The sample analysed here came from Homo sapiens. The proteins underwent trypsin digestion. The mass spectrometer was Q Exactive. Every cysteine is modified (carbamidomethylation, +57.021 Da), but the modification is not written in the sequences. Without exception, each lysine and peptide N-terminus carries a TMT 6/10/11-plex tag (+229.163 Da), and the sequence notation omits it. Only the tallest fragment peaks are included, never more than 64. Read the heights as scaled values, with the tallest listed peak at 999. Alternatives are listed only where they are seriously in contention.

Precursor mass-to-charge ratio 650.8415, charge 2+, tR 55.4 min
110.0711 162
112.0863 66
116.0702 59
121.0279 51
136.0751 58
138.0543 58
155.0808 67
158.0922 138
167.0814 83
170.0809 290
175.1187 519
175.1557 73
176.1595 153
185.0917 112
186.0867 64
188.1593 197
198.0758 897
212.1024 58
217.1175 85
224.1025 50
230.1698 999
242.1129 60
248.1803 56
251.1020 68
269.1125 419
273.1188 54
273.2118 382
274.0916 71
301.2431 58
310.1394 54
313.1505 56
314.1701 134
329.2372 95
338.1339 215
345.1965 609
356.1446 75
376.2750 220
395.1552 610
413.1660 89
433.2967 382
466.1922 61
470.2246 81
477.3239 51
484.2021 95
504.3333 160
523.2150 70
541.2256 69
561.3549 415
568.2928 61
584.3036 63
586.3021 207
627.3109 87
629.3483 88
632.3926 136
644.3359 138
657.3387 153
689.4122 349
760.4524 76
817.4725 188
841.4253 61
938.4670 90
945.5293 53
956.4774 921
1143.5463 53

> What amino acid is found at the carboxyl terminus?
R, that is, arginine.

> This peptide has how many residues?
Residue count: 11.

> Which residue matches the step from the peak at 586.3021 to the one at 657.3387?
Peak-to-peak difference 71.0366; matches alanine (A), residue mass 71.0371.

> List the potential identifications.
DPGSAPSLGDR, probability 0.99

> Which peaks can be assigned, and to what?
112.0863 is immonium R-NH3, 158.0922 is y1-NH3+, 175.1187 is y1+, 224.1025 is internal-PGS-H2O, 230.1698 is intact tag, 242.1129 is internal-PGS, 273.1188 is y2-NH3+, 313.1505 is internal-PGSA, 345.1965 is b1+, 470.2246 is y10-NH3++, 568.2928 is b4-H2O+, 586.3021 is b4+, 627.3109 is y6-NH3+, 629.3483 is a5+, 644.3359 is y6+, 657.3387 is b5+, 841.4253 is b7+, 938.4670 is y10-H2O+, 956.4774 is y10+

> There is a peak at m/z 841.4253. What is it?
The annotation at m/z 841.4253 is b7+, which stands for the first 7 residues (DPGSAPS), charge 1+.

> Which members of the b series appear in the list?
b1, b4, b5 and b7.